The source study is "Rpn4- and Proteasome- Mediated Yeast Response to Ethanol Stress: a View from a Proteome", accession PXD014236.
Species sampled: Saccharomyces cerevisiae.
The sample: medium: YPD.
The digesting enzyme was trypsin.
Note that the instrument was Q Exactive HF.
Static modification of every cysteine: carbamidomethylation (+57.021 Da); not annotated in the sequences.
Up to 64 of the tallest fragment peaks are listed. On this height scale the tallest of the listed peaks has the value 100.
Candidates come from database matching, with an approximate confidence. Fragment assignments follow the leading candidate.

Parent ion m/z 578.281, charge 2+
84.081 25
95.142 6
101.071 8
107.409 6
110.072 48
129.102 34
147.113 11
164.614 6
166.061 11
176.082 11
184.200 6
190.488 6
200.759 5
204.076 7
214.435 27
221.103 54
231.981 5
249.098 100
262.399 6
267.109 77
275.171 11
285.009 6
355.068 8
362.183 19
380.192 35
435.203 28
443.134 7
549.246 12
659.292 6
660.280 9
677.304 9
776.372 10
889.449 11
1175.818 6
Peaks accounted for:
* 84.081 = imm K-NH3
* 101.071 = imm Q
* 110.072 = imm H
* 129.102 = y_1-H2O
* 147.113 = y_1
* 249.098 = b_2-H2O
* 267.109 = b_2
* 275.171 = y_3
* 362.183 = b_3-H2O
* 380.192 = b_3
* 435.203 = y_4
* 549.246 = y_5
* 660.280 = y_6-NH3
* 677.304 = y_6
* 776.372 = y_7
* 889.449 = y_8
Best candidate: EHLVQNCGAK
Conf.: high, 99%
Monoisotopic mass: 1154.5502 Da; Intensity explained: 70%; Backbone bonds with an ion: 7 of 9; From protein: Ribose-phosphate pyrophosphokinase 1 (PRS1, P32895); Protein positions: 339-348; Taxon: Saccharomyces cerevisiae; Neutral mass: 1154.547 Da; Termini: one end was not made by the enzyme; Order not fixed by the main ion series: E1-H2, G8-A9